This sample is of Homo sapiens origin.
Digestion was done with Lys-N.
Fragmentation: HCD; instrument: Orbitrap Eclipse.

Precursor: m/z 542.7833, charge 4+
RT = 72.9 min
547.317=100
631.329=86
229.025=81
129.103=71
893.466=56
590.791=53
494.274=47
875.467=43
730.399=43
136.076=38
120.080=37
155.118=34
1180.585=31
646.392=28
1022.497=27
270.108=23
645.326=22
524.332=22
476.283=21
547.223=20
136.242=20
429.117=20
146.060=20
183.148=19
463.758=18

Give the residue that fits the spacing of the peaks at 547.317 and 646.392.
Difference 99.075, in line with valine (V) (residue mass 99.068).

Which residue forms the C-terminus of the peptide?
Residue: glycine (G).

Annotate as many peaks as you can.
y4 at 494.274, y5 +H at 631.329, y6 +V at 730.399, y7 +Y at 893.466, y8 +E at 1022.497, y10 +GT at 1180.585, y10^2+ at 590.791, b4 at 476.283, b5 +A at 547.317, b6 +V at 646.392, b8 +ND at 875.467, Imm-Y at 136.076

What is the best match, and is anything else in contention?
1. KYAIAVNDLGTEYVHRYVG, near certain

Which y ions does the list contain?
y4, y5, y6, y7, y8 and y10.

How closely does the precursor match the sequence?
Since the calculated m/z is 542.7838, the error works out to -1.0 ppm.

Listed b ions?
b4, b5, b6 and b8.

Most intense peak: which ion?
Ion b5 is the peak at m/z 547.317: the first 5 residues (KYAIA), charge 1+.